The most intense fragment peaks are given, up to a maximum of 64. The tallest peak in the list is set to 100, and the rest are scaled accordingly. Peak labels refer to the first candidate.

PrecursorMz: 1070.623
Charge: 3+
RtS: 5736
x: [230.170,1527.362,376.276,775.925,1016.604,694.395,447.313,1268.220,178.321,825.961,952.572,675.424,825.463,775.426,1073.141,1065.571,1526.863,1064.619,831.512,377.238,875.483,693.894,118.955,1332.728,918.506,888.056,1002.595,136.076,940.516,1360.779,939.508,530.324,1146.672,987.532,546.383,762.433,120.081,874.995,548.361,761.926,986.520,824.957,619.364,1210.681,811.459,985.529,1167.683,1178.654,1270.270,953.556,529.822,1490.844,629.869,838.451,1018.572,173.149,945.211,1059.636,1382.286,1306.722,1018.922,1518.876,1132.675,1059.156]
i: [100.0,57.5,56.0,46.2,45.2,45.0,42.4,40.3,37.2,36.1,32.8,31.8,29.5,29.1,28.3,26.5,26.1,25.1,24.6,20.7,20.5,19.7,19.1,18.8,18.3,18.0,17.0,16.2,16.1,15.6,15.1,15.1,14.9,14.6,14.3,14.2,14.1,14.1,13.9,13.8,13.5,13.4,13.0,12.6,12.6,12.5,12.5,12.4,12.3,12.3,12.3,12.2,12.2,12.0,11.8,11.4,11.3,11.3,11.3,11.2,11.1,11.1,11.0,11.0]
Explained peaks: 376.28 y1, 447.31 y2, 546.38 y3, 675.42 y4, 918.51 y6, 1065.57 y7, 1178.65 y8, 1306.72 y9, 953.56 y12^2, 1167.68 y14^2, 1360.78 y17^2, 945.21 y18^3, 377.24 b1, 619.36 b3, 831.51 b8^2, 888.06 b9^2, 952.57 b10^2, 1016.60 b11^2, 1073.14 b12^2, 1146.67 b13^2, 1268.22 b15^2, 1332.73 b16^2, 1382.29 b17^2, 1064.62 parent-H2O^3, 120.08 imm F, 230.17 tag ion
Leading candidate: [TMT6plex]-FIEQEK[TMT6plex]AK[TMT6plex]LEQLFQDEVAK[TMT6plex]
Estimated probability: 0.99
Mods: a TMT 6/10/11-plex tag on the N-terminus, a TMT 6/10/11-plex tag on K6, a TMT 6/10/11-plex tag on K8 and a TMT 6/10/11-plex tag on K19
Formula: C136[13C]16H245N29[15N]4O41
Monoisotopic mass: 3208.8519 Da
Cleavages seen: 15 of 18
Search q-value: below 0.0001
Protein: Plectin (PLEC, Q15149)
Position in protein: 2645-2663
Protein's organism: Homo sapiens
Neutral mass: 3208.847 Da

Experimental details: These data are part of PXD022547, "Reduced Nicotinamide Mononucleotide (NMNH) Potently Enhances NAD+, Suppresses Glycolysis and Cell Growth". The sample is from Homo sapiens. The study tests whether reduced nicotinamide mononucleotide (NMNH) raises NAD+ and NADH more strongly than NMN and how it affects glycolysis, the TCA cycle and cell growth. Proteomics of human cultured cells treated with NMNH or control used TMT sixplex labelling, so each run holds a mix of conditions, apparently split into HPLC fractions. Recorded for this sample: material: cultured cells. Enzyme: trypsin. Fragment spectra were generated by HCD and measured on Orbitrap Fusion Lumos.